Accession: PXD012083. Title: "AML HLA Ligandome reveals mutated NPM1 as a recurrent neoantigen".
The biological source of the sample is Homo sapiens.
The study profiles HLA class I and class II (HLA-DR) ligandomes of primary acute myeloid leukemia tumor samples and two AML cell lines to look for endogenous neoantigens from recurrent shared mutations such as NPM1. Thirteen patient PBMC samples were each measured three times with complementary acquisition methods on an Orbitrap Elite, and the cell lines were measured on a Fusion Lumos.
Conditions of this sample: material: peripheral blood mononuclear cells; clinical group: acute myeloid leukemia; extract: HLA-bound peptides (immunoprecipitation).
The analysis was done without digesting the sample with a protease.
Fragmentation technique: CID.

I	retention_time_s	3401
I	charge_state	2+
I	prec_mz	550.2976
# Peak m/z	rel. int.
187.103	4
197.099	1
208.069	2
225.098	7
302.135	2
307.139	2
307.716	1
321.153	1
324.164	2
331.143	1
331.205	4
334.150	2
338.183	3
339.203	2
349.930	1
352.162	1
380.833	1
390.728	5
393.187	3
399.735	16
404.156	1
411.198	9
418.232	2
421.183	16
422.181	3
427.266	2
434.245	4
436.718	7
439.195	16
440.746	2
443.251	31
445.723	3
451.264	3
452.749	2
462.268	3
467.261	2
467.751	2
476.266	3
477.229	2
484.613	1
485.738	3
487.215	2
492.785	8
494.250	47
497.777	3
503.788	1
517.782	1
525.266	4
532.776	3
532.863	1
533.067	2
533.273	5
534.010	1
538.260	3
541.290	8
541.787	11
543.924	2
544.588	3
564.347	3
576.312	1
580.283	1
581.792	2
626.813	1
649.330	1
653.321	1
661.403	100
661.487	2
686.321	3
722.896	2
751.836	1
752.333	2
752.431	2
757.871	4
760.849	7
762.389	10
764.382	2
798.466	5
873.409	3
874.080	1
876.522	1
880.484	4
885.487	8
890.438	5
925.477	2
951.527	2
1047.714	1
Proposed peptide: DVSHPIIYR - 99%
Mods: none
Elemental formula: C50H78N14O14
Calculated monoisotopic mass: 1098.5822 Da
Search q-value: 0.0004
Protein match: Protein fem-1 homolog B (FEM1B, Q9UK73)
Residues: 342-350
Taxon: Homo sapiens
Neutral mass: 1098.581 Da
Fragment matches:
  338.183 y2
  451.264 y3
  564.347 y4
  661.403 y5
  331.205 y5++
  798.466 y6
  399.735 y6++
  885.487 y7
  443.251 y7++
  492.785 y8++
  302.135 b3
  439.195 b4
  649.330 b6
  925.477 b8
  321.153 y2-NH3
  421.183 b4-H2O
  411.198 a4
  541.290 precursor-H2O++
  541.787 precursor-NH3++
  225.098 int. SH
  324.164 int. VSH